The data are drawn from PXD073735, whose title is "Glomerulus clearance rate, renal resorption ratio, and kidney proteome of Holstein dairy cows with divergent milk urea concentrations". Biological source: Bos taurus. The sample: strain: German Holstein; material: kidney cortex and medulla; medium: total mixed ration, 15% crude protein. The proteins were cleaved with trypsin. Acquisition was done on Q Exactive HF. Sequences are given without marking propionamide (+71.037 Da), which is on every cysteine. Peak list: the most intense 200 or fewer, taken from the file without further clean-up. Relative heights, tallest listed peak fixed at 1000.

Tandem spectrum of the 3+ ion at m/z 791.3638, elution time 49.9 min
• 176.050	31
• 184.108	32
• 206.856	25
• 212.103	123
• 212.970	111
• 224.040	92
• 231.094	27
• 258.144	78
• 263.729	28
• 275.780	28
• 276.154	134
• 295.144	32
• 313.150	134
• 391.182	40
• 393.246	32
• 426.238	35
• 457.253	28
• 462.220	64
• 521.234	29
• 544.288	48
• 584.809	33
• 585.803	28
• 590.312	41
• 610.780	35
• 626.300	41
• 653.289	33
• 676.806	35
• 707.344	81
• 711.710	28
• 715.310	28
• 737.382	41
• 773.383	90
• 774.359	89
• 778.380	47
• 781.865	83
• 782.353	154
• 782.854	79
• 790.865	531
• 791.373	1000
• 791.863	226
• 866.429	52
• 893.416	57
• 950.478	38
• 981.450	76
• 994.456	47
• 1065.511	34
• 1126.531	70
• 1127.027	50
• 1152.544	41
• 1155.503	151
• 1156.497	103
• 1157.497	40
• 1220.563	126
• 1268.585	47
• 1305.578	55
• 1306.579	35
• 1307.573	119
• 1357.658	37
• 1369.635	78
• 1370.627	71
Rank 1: CGNQLEVHLSPETDAYSPGQR (confidence 90%)
Intensity explained: 32% | Backbone bonds with an ion: 8 of 20 | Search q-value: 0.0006 | Protein: Complement component 5 (C5, A0A0F6QMJ3) | Protein positions: 567-587 | Taxon: Bos taurus | Observed mass: 2371.070 Da
Peak annotations: y_4 (457.25), y_5 (544.29), y_6 (707.34), y_7 (778.38), y_8 (893.42), y_9 (994.46), y_11 (1220.56), y_11^2 (610.78), y_12 (1307.57), b_9 (1065.51), b_10 (1152.54), parent^3 (791.37)